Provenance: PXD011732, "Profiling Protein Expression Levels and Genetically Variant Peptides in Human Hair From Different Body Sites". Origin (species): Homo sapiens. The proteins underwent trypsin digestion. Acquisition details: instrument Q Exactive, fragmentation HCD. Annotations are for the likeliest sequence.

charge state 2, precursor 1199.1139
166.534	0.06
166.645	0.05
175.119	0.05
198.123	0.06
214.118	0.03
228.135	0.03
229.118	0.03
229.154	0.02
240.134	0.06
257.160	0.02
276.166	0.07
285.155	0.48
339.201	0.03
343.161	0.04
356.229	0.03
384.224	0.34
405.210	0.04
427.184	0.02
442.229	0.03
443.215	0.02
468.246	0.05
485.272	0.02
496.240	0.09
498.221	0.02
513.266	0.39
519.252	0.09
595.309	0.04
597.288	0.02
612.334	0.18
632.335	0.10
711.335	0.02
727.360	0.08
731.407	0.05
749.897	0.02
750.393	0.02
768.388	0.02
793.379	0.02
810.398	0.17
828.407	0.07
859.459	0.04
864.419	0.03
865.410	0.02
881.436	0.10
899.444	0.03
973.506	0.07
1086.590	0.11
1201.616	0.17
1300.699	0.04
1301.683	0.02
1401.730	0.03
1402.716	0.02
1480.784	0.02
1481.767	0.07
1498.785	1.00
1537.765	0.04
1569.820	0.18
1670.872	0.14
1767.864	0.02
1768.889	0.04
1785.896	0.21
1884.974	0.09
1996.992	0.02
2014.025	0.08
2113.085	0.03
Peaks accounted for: 175.119 y1; 276.166 y2; 405.210 y3; 519.252 y4; 632.335 y5; 731.407 y6; 859.459 y7; 973.506 y8; 1086.590 y9; 1201.616 y10; 1401.730 y12; 1498.785 y13; 749.897 y13++; 1569.820 y14; 1670.872 y15; 1785.896 y16; 1884.974 y17; 2113.085 y19; 285.155 b2; 384.224 b3; 513.266 b4; 612.334 b5; 727.360 b6; 828.407 b7; 899.444 b8; 1480.784 y13-H2O; 1481.767 y13-NH3; 1996.992 y18-NH3; 496.240 b4-NH3; 595.309 b5-NH3; 810.398 b7-H2O; 881.436 b8-H2O; 257.160 a2; 356.229 a3; 485.272 a4; 214.118 int. NV; 228.135 int. LN; 229.118 int. VE; 343.161 int. NVE; 442.229 int. NVEV; 443.215 int. VEVD; 750.393 y13++ isotope
What it could be:
#1 (cam)-LNVEVDTAPTVDLNQVLNETR (likely)